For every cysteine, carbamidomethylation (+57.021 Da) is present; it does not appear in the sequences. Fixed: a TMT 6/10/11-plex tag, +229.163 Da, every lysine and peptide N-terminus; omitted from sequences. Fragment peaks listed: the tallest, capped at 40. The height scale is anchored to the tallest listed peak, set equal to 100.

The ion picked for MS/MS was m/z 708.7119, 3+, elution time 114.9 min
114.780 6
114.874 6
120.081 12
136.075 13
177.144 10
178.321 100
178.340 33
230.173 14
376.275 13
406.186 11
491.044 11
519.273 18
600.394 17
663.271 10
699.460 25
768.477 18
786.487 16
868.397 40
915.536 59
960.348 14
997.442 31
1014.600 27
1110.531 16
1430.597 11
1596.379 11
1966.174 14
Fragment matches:
| m/z | ion |
|---|---|
| 136.075 | Imm-Y |
| 406.186 | y3 |
| 519.273 | y4 |
| 600.394 | b4 |
| 699.460 | b5 |
| 768.477 | b6-H2O |
| 786.487 | b6 |
| 868.397 | y7 |
| 915.536 | b7 |
| 997.442 | y8 |
| 1014.600 | b8 |
| 1110.531 | y9 |
Best hit: IGLSVSEVIEGYEIACR [very strong, 99%]
Precursor error: +0.2 ppm | Backbone bonds with an ion: 9 of 16 | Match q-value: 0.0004 | Taxon: Homo sapiens | Precursor neutral mass: 2123.114 Da | Order not fixed by the main ion series: I1-S4, G11-E13, A15-R17

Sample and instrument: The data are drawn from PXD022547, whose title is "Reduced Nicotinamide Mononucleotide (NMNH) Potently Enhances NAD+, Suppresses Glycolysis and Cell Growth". The biological source of the sample is Homo sapiens. Conditions of this sample: material: cultured cells. The enzyme used for digestion was trypsin. Instrument used: Orbitrap Fusion Lumos. Fragmentation used: HCD.